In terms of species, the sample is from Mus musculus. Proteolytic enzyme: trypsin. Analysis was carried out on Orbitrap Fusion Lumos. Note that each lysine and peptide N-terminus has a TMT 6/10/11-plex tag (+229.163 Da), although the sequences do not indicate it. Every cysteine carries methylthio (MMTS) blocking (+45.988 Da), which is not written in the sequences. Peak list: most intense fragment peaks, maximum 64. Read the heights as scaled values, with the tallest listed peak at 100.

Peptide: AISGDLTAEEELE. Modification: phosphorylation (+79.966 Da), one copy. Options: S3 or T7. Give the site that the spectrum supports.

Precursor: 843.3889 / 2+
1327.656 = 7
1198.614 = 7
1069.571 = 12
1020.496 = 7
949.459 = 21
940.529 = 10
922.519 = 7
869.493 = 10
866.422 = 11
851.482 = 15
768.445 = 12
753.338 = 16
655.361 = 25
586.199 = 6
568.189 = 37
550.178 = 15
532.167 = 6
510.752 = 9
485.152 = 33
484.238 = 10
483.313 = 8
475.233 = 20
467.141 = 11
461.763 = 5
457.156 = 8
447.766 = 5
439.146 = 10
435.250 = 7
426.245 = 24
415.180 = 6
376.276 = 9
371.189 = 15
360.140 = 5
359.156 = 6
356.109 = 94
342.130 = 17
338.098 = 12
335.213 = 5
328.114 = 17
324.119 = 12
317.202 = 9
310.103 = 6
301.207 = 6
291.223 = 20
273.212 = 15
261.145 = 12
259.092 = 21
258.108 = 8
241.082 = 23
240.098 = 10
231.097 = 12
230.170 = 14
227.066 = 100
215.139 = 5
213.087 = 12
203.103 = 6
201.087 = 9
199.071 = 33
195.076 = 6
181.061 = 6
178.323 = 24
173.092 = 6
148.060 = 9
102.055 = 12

S3 is the modified position, so the peptide reads AIS[Phospho]GDLTAEEELE. Checked against b5 at 753.338 and b6 at 866.422: S3 fits, no fit for T7.

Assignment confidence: 99%
Interpreted peaks:
148.060  y1
261.145  y2
301.207  b1
753.338  b5
866.422  b6
483.313  b3-H3PO4
655.361  b5-H3PO4
768.445  b6-H3PO4
869.493  b7-H3PO4
949.459  b7-H2O
940.529  b8-H3PO4
1020.496  b8-H2O
1069.571  b9-H3PO4
1198.614  b10-H3PO4
1327.656  b11-H3PO4
273.212  a1
102.055  immonium E
230.170  whole tag